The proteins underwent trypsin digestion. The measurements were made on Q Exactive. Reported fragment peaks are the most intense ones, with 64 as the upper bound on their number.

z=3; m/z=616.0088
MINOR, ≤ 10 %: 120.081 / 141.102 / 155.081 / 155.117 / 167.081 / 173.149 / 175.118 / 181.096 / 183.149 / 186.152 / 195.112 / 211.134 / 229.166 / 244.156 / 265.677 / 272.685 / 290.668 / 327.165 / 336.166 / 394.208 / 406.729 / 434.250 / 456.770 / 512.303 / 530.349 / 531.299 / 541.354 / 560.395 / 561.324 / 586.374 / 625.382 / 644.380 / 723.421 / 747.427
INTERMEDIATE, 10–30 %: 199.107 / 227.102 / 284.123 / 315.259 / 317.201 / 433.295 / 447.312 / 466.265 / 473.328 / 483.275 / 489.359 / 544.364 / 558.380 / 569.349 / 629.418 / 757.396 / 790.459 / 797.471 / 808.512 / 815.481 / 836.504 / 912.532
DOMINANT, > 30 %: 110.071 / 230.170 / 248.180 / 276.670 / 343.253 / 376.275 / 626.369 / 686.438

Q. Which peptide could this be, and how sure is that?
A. [TMT6plex]-LPEGPLPEGAS[Phospho]LK[TMT6plex] (prob. 99%)

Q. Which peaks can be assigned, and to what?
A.
230.170  intact tag
284.123  int. PEG
315.259  a1
343.253  b1
376.275  y1
456.770  y7-H3PO4(2+)
489.359  y2
541.354  a3
558.380  y3-H3PO4
569.349  b3
626.369  b4
629.418  y4-H3PO4
686.438  y5-H3PO4
723.421  b5
808.512  a6
815.481  y6-H3PO4
836.504  b6
912.532  y7-H3PO4